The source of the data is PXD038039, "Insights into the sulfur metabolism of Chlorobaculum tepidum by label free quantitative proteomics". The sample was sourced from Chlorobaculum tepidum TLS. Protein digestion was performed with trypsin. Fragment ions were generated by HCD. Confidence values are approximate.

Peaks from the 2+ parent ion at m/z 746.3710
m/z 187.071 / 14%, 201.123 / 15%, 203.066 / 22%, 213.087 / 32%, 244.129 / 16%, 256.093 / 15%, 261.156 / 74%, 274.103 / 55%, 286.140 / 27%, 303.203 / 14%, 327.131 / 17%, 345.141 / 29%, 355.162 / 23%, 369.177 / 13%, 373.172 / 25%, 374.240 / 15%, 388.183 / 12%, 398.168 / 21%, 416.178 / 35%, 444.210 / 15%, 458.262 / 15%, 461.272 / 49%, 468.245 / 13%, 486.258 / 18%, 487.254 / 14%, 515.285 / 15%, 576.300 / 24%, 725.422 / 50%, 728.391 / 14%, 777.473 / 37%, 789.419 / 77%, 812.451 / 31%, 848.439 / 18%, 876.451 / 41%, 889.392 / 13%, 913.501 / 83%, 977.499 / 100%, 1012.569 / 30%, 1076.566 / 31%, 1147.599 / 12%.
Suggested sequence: AASDAVTSPLM[+15.9949]EGVK 0.90
PTMs: oxidation on M11 | Precursor error: -0.8 ppm | Backbone bonds with an ion: 6 of 14 | Organism: Chlorobaculum tepidum | Measured neutral mass: 1490.727 Da
Matched peaks:
- y9, 977.499
- y9-CH4SO, 913.501
- y7, 789.419
- int(ASD), 274.103
- y7-CH4SO, 725.422
- y8, 876.451
- b5, 416.178
- y10, 1076.566
- y8-CH4SO, 812.451
- y10-CH4SO, 1012.569
- b4, 345.141
- int(DAV), 286.140
- int(SDAV), 373.172
- b5-H2O, 398.168
- b4-H2O, 327.131
- y5-CH4SO, 515.285
- int(ASD-H2O), 256.093
- y3, 303.203
- a5, 388.183
- y11, 1147.599